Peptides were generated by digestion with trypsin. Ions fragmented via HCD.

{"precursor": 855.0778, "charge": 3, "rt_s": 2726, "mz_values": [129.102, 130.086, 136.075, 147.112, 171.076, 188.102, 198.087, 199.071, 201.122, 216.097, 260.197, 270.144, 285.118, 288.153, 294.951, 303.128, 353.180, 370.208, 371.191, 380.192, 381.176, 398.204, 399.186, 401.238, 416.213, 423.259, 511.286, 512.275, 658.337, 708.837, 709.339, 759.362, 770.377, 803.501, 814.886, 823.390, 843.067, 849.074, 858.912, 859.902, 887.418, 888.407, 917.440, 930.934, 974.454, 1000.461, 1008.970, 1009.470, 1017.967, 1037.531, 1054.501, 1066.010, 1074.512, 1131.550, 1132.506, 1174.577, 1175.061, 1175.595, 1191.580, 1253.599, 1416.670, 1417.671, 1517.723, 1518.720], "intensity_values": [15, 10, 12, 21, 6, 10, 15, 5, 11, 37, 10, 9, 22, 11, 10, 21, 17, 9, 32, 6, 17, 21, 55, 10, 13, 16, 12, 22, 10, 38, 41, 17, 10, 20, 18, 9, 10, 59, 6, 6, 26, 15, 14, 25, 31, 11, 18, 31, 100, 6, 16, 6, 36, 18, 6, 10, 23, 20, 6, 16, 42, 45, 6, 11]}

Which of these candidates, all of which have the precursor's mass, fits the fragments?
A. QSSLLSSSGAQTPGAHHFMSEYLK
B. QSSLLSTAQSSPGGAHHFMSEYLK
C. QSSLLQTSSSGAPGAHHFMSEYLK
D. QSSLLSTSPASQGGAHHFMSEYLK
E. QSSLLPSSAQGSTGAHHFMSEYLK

QSSLLSSSGAQTPGAHHFMSEYLK (A). For the b and y ions, the match counts are 21 for A, 15 for B, 16 for C, 14 for D and 13 for E.

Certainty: firm, 99%
Fragment annotation: 129.102 y_1-H2O | 130.086 y_1-NH3 | 136.075 imm. Y | 147.112 y_1 | 188.102 a_2 | 198.087 b_2-H2O | 199.071 b_2-NH3 | 201.122 internal SL | 216.097 b_2 | 260.197 y_2 | 270.144 internal SSL-H2O | 285.118 b_3-H2O | 288.153 internal SSL | 303.128 b_3 | 398.204 b_4-H2O | 399.186 b_4-NH3 | 401.238 internal SSLL | 416.213 b_4 | 423.259 y_3 | 511.286 b_5-H2O | 512.275 b_5-NH3 | 708.837 y_12 2+ | 709.339 y_12 2+ isotope | 759.362 y_13 2+ | 770.377 y_6 | 814.886 b_17-H2O 2+ | 823.390 y_14 2+ | 849.074 precursor-H2O 3+ | 858.912 y_15 2+ | 887.418 y_16 2+ | 917.440 y_7 | 930.934 y_17 2+ | 974.454 y_18 2+ | 1008.970 y_19-H2O 2+ | 1009.470 y_19-H2O 2+ isotope | 1017.967 y_19 2+ | 1054.501 y_8 | 1066.010 y_20-NH3 2+ | 1074.512 y_20 2+ | 1174.577 y_22 2+ | 1416.670 y_12 | 1417.671 y_12 isotope | 1517.723 y_13